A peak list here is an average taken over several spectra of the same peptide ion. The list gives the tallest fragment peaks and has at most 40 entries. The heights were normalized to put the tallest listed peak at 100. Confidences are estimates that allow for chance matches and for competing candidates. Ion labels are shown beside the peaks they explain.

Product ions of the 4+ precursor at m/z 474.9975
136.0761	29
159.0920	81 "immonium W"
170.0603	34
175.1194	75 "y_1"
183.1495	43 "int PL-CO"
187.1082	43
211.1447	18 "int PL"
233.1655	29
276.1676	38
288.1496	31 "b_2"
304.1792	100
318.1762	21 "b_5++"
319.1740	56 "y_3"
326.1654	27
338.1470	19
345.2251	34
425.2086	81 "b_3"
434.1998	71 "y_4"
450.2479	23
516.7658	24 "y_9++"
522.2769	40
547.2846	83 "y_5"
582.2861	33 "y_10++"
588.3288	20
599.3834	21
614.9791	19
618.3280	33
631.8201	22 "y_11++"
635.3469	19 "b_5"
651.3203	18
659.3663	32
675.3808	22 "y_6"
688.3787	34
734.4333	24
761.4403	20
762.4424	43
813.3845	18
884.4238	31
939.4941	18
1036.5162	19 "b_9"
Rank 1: MRHPLVMGNWKLN[Deamidated]GSR (prob. 99%)
Modifications: deamidation on N13; Molecular formula: C82H133N27O21S2; Monoisotopic mass: 1895.9611 Da; Intensity explained: 48%; Bonds covered: 11 of 15; Protein match: Triosephosphate isomerase (tpiA, P0A858); Species: Escherichia coli; Residues the ladder does not order: M1-R2, P4-L5, G8-N9, G14-S15

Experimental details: The material is from Escherichia coli. Fragmentation: HCD.